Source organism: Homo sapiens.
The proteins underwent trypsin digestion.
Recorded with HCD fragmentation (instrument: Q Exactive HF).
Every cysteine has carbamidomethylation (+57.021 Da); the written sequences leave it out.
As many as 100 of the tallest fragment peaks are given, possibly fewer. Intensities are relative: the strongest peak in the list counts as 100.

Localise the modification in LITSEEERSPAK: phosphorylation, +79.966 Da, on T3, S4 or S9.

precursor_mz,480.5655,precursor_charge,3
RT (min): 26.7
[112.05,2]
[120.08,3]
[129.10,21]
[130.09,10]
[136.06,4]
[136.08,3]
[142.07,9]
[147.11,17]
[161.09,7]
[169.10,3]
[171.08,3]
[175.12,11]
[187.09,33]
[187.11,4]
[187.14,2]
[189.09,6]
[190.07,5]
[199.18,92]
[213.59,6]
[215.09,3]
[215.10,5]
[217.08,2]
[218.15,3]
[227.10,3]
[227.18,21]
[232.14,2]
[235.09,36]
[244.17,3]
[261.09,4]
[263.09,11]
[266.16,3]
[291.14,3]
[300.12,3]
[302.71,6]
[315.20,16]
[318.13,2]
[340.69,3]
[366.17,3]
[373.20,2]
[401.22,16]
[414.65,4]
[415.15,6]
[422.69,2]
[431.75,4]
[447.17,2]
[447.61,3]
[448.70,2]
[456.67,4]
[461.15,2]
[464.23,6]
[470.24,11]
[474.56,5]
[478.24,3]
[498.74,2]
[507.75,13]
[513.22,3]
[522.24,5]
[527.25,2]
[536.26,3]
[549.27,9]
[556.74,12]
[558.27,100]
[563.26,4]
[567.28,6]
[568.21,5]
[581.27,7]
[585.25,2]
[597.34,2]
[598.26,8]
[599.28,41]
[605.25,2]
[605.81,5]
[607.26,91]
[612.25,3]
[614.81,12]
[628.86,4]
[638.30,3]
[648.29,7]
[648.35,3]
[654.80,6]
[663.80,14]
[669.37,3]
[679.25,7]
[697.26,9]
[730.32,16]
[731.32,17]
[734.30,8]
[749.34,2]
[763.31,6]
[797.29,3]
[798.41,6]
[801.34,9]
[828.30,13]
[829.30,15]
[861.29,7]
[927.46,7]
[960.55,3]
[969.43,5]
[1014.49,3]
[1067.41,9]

The site turns out to be S9: LITSEEERS[Phospho]PAK. ion(s): y(7)^2 at 448.70, y(8)^2 at 513.22 and y(5) at 638.30 | fits: S9 | does not fit: S4. y(8)^2 at 513.22, y(9)^2 at 556.74 and y(5) at 638.30 will fit S9 but will not fit T3.

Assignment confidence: 99%
Peak labels: 558.27 is y(10)-H3PO4^2 | 199.18 is a(2) | 607.26 is y(10)^2 | 227.18 is b(2) | 129.10 is y(1)-H2O | 147.11 is y(1) | 315.20 is y(3) | 663.80 is y(11)^2 | 507.75 is y(9)-H3PO4^2 | 614.81 is y(11)-H3PO4^2 | 556.74 is y(9)^2 | 130.09 is y(1)-NH3 | 598.26 is y(10)-H2O^2 | 161.09 is int(TS-CO) | 927.46 is y(8)-H3PO4 | 189.09 is int(TS) | 464.23 is y(8)-H3PO4^2 | 798.41 is y(7)-H3PO4 | 654.80 is y(11)-H2O^2 | 474.56 is precursor-H2O^3 | 300.12 is int(TSE-H2O) | 638.30 is y(5) | 1014.49 is y(9)-H3PO4 | 169.10 is int(PA) | 513.22 is y(8)^2 | 669.37 is y(6)-H3PO4 | 218.15 is y(2) | 171.08 is int(TS-H2O) | 447.17 is int(TSEE) | 448.70 is y(7)^2 | 318.13 is int(TSE) | 217.08 is int(SE) | 749.34 is y(6)-H2O